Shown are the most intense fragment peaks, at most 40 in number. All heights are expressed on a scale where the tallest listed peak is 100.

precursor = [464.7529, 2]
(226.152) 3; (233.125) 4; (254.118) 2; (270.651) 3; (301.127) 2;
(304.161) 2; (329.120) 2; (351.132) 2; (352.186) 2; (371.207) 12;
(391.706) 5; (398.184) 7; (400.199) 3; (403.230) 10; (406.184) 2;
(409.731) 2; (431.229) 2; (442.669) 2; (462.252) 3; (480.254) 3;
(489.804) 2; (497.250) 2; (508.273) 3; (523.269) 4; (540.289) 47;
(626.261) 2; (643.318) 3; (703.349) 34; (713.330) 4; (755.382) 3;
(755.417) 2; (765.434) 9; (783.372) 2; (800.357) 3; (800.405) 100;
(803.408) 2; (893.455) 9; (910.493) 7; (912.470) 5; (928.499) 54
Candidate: KPYHVER
How sure: 98%
Could also be: nothing close
Modified residues: none | Calculated mass: 927.4926 Da | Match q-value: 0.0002 | Protein match: Glycosyltransferase (CCNA_00466, A0A0H3C5G9) | Neutral mass: 927.491 Da | Peptide ends: one end was not made by the enzyme
Assigned peaks: 226.152 b2; 270.651 y4^2; 301.127 YH internal; 304.161 y2; 352.186 y5^2; 371.207 b3-H2O; 391.706 y6-H2O^2; 398.184 PYH internal; 400.199 YHV internal; 403.230 y3; 497.250 PYHV internal; 508.273 b4-H2O; 523.269 y4-NH3; 540.289 y4; 703.349 y5; 783.372 y6-NH3; 800.405 y6; 928.499 parent

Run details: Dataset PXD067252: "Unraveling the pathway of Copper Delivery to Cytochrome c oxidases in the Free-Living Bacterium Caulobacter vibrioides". The biological source of the sample is Caulobacter vibrioides NA1000. Experimental condition: strain: NA1000; material: whole cells. Enzyme: trypsin. What were the spectra measured on? timsTOF Pro.